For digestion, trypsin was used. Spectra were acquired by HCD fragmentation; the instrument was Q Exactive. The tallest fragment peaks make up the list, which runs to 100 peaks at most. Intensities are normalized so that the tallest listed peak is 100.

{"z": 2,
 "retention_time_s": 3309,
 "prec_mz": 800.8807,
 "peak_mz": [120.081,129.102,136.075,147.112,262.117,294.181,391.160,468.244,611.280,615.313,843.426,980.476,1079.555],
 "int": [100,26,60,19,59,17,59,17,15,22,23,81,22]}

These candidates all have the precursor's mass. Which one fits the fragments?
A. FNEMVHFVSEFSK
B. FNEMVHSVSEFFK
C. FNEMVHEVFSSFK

C.

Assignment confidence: 99%
Peak identities: 120.081 [imm. F], 129.102 [y_1-H2O+], 147.112 [y_1+], 262.117 [b_2+], 294.181 [y_2+], 391.160 [b_3+], 468.244 [y_4+], 615.313 [y_5+], 843.426 [y_7+], 980.476 [y_8+], 1079.555 [y_9+]